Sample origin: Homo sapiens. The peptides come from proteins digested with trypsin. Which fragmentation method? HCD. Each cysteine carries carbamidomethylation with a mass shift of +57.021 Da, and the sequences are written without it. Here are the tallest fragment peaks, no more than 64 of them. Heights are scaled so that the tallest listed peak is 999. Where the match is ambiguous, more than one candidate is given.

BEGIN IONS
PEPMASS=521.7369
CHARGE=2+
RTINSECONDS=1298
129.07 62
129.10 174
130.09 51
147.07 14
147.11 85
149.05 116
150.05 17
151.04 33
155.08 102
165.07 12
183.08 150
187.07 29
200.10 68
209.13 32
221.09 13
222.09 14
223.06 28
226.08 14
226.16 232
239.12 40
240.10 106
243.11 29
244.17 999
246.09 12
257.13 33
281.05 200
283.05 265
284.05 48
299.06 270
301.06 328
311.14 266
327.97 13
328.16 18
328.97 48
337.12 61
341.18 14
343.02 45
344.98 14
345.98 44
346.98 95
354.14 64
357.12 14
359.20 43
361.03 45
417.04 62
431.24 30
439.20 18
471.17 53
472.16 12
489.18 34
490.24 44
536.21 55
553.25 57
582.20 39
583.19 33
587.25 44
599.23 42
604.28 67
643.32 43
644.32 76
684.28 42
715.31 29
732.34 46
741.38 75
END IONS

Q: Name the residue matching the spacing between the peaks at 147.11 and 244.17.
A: A residue mass of 97.05, that of proline (P), matches the observed gap of 97.06.

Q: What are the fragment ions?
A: 129.10 [y1-H2O] | 130.09 [y1-NH3] | 147.11 [y1] | 155.08 [a2] | 165.07 [b2-H2O] | 183.08 [b2] | 200.10 [internal AQ] | 226.16 [y2-H2O] | 243.11 [internal QN] | 244.17 [y2] | 246.09 [internal NM] | 257.13 [internal QQ] | 311.14 [b3] | 328.16 [internal AQQ] | 341.18 [y3-H2O] | 359.20 [y3] | 439.20 [b4] | 489.18 [internal QNMD] | 490.24 [y4] | 536.21 [b5-NH3] | 553.25 [b5] | 587.25 [y5-NH3] | 604.28 [y5] | 684.28 [b6] | 715.31 [y6-NH3] | 732.34 [y6]

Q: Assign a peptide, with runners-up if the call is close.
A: [Gln->pyro-Glu]-QAQQNMDPK (99%)

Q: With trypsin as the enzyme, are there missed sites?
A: No.

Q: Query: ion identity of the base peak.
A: Assignment for m/z 244.17: y2, i.e. the last 2 residues (PK), charge 1+.